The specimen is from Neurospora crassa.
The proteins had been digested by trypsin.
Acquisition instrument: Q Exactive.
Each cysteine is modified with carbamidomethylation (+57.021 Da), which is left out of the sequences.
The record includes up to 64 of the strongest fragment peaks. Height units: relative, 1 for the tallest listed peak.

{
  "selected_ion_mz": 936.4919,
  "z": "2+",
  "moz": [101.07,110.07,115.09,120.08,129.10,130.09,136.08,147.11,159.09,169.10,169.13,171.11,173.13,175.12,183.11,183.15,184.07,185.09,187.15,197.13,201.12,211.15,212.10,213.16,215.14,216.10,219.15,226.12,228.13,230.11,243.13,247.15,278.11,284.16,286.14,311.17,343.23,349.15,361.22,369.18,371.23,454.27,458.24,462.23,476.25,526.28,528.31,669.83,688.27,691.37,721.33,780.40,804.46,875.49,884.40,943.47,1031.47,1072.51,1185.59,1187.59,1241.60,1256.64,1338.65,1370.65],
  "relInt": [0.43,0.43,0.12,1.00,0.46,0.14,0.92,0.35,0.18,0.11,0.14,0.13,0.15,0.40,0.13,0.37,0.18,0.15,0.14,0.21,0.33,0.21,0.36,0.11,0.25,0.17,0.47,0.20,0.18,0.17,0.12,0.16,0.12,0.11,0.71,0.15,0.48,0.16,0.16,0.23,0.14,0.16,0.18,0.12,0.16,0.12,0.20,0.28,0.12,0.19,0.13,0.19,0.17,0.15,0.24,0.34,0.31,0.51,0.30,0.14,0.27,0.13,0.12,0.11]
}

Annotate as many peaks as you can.
120.08 [imm F] | 136.08 [imm Y] | 343.23 [y3] | 219.15 [a2] | 129.10 [y1-H2O] | 101.07 [imm Q] | 147.11 [y1] | 528.31 [y5] | 691.37 [y6] | 458.24 [b4-H2O] | 804.46 [y7] | 454.27 [y4-NH3] | 476.25 [b4] | 349.15 [int. NYA] | 247.15 [b2] | 875.49 [y8] | 130.09 [y1-NH3] | 462.23 [int. INYA]

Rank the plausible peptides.
FVQTMINYALYGQPVK, very high

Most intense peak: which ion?
The annotation at m/z 120.08 is imm F, which stands for the immonium ion of phenylalanine.

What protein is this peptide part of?
Spo76 protein (NCU00424, Q7RVP8), residues 858 to 873.

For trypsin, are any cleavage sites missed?
Count: 0.

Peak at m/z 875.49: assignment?
m/z 875.49 = y8; the last 8 residues (ALYGQPVK), charge 1+.